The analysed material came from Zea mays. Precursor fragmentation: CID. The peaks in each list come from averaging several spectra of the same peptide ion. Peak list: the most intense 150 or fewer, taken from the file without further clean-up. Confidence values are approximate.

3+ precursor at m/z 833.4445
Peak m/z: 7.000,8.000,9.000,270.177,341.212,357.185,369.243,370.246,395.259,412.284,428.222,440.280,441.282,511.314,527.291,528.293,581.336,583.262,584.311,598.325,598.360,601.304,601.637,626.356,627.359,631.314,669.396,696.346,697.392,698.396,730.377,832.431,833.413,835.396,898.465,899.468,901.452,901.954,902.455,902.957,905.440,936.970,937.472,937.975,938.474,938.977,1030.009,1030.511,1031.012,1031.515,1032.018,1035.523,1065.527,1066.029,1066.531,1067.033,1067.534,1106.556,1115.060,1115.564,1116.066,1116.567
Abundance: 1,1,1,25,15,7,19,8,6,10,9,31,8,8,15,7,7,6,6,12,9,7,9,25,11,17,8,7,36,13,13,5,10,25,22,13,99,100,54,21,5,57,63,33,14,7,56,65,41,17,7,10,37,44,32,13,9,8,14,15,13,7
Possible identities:
1) GIVVAWAPQEEVLAHPAVGGFLTH (prob. 90%)
Chemical formula: C117H176N30O31
Calculated mass: 2497.3118 Da
Share of listed intensity explained: 87%
Species: Zea mays
Matched peaks: y6 = 631.314, y7 = 730.377, y9 = 898.465, y10 = 1035.523, y11 = 1106.556, y17²⁺ = 901.452, y18²⁺ = 936.970, y19²⁺ = 1030.009, y20²⁺ = 1065.527, y21²⁺ = 1115.060, b3 = 270.177, b4 = 369.243, b5 = 440.280, b6 = 626.356, b7 = 697.392, a5 = 412.284, a6 = 598.360, a7 = 669.396, int. VAW = 357.185, int. VAWA = 428.222, int. PQEEV = 583.262, int. PQEEVL = 696.346, b4 M+1 = 370.246, b5 M+1 = 441.282, b6 M+1 = 627.359, b7 M+1 = 698.396, y9 M+1 = 899.468, y17²⁺ M+1 = 901.954, y17²⁺ M+2 = 902.455, y17²⁺ M+3 = 902.957, y18²⁺ M+1 = 937.472, y18²⁺ M+2 = 937.975, y18²⁺ M+3 = 938.474, y19²⁺ M+1 = 1030.511, y19²⁺ M+2 = 1031.012, y19²⁺ M+3 = 1031.515, y20²⁺ M+1 = 1066.029, y20²⁺ M+2 = 1066.531, y20²⁺ M+3 = 1067.033, y21²⁺ M+1 = 1115.564, y21²⁺ M+2 = 1116.066, y21²⁺ M+3 = 1116.567